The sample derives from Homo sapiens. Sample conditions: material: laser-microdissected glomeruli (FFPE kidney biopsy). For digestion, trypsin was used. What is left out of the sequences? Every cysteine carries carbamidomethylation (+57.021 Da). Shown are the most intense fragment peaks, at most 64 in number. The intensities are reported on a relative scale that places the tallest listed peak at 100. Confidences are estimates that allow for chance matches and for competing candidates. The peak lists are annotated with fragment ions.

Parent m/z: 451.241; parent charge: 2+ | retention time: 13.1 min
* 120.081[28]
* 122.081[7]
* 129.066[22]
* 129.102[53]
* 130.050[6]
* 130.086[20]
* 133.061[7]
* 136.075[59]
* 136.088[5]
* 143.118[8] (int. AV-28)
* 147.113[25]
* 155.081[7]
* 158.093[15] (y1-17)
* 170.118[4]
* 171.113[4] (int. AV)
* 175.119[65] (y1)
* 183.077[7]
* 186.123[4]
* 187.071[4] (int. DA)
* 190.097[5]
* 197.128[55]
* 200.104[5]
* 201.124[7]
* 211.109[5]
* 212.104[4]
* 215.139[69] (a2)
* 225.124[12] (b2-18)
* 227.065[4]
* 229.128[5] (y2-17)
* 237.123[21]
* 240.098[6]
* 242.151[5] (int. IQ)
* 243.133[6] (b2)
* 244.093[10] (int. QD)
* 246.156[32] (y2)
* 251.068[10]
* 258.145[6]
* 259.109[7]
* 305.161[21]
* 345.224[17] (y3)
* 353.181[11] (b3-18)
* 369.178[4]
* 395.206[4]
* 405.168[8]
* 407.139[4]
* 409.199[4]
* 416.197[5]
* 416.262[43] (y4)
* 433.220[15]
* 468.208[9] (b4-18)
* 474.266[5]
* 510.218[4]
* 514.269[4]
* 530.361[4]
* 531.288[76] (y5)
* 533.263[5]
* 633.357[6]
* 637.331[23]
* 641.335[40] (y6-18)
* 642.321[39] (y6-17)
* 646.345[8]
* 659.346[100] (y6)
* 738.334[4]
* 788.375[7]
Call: EIQDAVAR, 0.99
Modified residues: none | Molecular formula: C37H64N12O14 | Bonds covered: 6 of 7 | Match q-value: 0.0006 | Source protein: Antigen peptide transporter 2 (TAP2, Q03519) | Protein positions: 320-327 | Protein's organism: Homo sapiens | Measured neutral mass: 900.467 Da